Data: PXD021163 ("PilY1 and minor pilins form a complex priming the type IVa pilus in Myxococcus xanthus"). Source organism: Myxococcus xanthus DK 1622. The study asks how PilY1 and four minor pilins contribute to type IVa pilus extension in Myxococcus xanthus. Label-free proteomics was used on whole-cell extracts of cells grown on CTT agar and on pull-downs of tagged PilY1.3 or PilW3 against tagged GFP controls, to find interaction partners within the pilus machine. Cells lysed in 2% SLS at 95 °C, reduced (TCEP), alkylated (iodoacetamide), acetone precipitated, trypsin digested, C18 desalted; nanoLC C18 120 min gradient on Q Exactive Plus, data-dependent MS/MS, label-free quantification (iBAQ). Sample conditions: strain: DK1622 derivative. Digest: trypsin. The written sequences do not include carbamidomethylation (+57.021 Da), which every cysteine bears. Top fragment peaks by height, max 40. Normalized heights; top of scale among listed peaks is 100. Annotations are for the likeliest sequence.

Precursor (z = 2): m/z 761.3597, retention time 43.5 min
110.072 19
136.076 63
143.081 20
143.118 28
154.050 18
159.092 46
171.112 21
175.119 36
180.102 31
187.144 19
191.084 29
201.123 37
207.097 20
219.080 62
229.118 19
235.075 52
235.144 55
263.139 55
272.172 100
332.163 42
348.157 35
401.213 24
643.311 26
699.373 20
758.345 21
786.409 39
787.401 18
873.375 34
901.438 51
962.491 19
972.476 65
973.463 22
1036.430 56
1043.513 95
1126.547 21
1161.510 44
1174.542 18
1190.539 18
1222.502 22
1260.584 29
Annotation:
272.172 y2
1043.513 y10
972.476 y9
219.080 b2
901.438 y8
332.163 b3
786.409 y7
175.119 y1
873.375 b9-CH4SO
191.084 a2
643.311 y12-H2O^2
401.213 y3
1126.547 y11-CH4SO
143.081 int(AA)
699.373 y6
1190.539 y11
Ranked matches:
1. SMLM[+15.9949]AADSNAIEPR [moderate, 70%]
2. SM[+15.9949]LMAADSNAIEPR [very weak, 20%]
The doubt is over which residue is modified.
Protein match: Antibiotic biosynthesis protein (MXAN_3488, Q1D6P0)